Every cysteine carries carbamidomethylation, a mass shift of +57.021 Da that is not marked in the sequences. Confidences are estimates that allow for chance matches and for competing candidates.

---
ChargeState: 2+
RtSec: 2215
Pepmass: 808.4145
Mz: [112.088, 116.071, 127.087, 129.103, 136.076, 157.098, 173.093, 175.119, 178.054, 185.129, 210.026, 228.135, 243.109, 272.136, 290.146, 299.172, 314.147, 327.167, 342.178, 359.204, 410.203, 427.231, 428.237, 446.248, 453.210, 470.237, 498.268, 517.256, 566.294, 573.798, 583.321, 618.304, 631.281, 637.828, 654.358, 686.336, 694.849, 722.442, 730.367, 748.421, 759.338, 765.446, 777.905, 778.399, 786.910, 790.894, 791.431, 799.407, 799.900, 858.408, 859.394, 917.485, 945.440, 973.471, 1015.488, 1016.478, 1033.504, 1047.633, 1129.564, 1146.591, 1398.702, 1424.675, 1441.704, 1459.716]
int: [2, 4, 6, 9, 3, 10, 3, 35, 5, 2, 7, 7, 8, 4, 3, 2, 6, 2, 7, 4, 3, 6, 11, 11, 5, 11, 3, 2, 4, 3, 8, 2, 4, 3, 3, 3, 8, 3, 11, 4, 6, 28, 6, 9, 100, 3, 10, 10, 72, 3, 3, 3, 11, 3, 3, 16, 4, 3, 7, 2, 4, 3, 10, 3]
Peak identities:
112.088: imm(R-NH3)
129.103: a(1)
157.098: b(1)
175.119: y(1)
185.129: internal LA
228.135: b(2)
243.109: internal NQ
272.136: y(2)-H2O
290.146: y(2)
314.147: internal ANQ
342.178: b(3)
427.231: internal ANQL
428.237: y(3)-H2O
446.248: y(3)
453.210: b(4)-NH3
470.237: b(4)
517.256: y(9)^2
566.294: b(5)-NH3
573.798: y(10)^2
583.321: b(5)
631.281: y(5)-NH3
637.828: y(11)^2
654.358: b(6)
686.336: y(12)-NH3^2
694.849: y(12)^2
730.367: y(13)^2
759.338: y(6)-NH3
799.407: prec-H2O^2
799.900: prec-NH3^2
858.408: y(7)-NH3
945.440: y(8)-NH3
1015.488: y(9)-H2O
1016.478: y(9)-NH3
1033.504: y(9)
1129.564: y(10)-NH3
1146.591: y(10)
1424.675: b(13)-NH3
1441.704: b(13)
1459.716: y(13)
Best candidate: [Carbamyl]-LANQLASVQSDRDR (0.85)
Formula: C64H110N24O25; Error: +4.4 ppm; Cleavages seen: 9 of 13; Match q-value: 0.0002; Organism: Candidatus Nitrospira; Precursor neutral mass: 1614.814 Da

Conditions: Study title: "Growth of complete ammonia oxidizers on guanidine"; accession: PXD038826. The sample under study is from Candidatus Nitrospira inopinata. Enzyme: trypsin. The instrument in this experiment was Q Exactive HF; ions were fragmented by HCD.